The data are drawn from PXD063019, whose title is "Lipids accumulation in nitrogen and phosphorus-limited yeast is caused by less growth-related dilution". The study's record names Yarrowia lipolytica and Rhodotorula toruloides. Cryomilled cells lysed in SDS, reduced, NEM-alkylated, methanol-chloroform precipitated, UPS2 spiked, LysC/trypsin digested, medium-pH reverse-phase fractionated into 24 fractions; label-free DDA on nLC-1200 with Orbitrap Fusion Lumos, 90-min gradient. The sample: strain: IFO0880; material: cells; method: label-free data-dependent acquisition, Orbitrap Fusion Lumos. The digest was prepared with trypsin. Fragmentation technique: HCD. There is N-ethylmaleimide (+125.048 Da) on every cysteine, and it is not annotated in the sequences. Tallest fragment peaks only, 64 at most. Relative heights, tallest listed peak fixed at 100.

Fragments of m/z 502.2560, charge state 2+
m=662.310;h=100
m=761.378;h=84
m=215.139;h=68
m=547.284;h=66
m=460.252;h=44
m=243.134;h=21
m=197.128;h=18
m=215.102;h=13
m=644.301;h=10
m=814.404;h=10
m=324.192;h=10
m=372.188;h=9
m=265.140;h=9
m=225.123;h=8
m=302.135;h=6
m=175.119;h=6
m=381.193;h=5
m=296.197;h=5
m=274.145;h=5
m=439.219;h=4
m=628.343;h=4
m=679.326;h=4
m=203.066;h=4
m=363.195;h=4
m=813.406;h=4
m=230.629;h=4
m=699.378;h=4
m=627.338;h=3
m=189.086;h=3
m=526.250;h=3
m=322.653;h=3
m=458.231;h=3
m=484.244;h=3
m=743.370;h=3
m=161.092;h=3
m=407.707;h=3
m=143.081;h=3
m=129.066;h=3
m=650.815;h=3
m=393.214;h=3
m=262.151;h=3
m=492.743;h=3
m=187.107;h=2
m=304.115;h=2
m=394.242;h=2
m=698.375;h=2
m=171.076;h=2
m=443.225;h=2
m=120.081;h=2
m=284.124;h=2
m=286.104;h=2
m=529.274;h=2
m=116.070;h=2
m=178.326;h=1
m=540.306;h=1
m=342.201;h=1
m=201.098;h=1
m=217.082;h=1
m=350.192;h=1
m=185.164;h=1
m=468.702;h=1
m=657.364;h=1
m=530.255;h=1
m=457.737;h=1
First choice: EIVDSPTSR, probability 99%
Modified residues: none
Molecular formula: C41H70N12O17
Calculated mass: 1002.4982 Da
Precursor error: -0.7 ppm
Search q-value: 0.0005
Neutral mass: 1002.497 Da
Fragment annotation: {"TS-CO internal": 161.092, "TS-H2O internal": 171.076, "y1": 175.119, "VD-CO internal": 187.107, "TS internal": 189.086, "DS internal": 203.066, "VD internal": 215.102, "a2": 215.139, "b2-H2O": 225.123, "y4^2+": 230.629, "b2": 243.134, "y2": 262.151, "y5-H2O^2+": 265.140, "y5^2+": 274.145, "VDS-H2O internal": 284.124, "VDS internal": 302.135, "y6-H2O^2+": 322.653, "b3-H2O": 324.192, "b3": 342.201, "y3": 363.195, "y7-H2O^2+": 372.188, "y7^2+": 381.193, "b4-H2O": 439.219, "y4-NH3": 443.225, "y4": 460.252, "b5-H2O": 526.250, "y5-H2O": 529.274, "y5-NH3": 530.255, "y5": 547.284, "y6-H2O": 644.301, "y6": 662.310, "y7-H2O": 743.370, "y7": 761.378}